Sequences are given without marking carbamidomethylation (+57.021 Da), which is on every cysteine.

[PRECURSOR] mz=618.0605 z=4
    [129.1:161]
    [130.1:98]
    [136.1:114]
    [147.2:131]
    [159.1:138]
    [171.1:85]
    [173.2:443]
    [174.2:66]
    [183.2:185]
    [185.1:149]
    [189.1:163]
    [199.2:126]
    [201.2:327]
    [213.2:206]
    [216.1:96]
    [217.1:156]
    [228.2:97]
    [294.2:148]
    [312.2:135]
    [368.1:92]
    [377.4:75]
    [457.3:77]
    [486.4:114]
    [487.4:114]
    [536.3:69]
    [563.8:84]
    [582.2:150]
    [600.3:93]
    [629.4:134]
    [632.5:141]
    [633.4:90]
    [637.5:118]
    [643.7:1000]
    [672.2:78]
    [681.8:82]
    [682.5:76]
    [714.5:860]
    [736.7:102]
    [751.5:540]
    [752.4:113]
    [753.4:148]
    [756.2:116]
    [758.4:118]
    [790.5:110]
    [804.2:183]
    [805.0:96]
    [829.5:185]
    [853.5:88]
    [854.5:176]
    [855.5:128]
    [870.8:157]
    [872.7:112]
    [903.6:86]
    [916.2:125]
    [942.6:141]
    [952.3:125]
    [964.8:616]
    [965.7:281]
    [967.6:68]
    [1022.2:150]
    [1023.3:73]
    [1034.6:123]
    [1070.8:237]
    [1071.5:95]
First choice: LSEPDPSHTLEERVVHWYFK
Conf.: confident, 99%
Modified residues: none; Calculated monoisotopic mass: 2468.2125 Da; Mass error: +0.2 ppm; Bond coverage: 12 of 19; Source protein: SPARC-related modular calcium-binding protein 2 (SMOC2, Q9H3U7); Protein positions: 338-357; Protein's organism: Homo sapiens; Order taken from the database: L1-S2, L10-E11, E12-W17
Peak annotations: 136.1 (imm. Y), 147.2 (y1), 159.1 (imm. W), 173.2 (a2), 183.2 (b2-18), 201.2 (b2), 294.2 (y2), 457.3 (y3), 632.5 (y9^2), 643.7 (y15^3 or y4), 714.5 (y17^3), 753.4 (y11^2), 804.2 (y12^2), 872.7 (y13^2), 916.2 (y14^2), 964.8 (y15^2), 1022.2 (y16^2), 1070.8 (y17^2)

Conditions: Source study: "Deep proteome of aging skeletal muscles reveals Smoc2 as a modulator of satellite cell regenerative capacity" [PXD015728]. Source species: Homo sapiens. The protease here was trypsin. Which instrument? Orbitrap Fusion Lumos. Fragment tolerance: 0.5 m/z.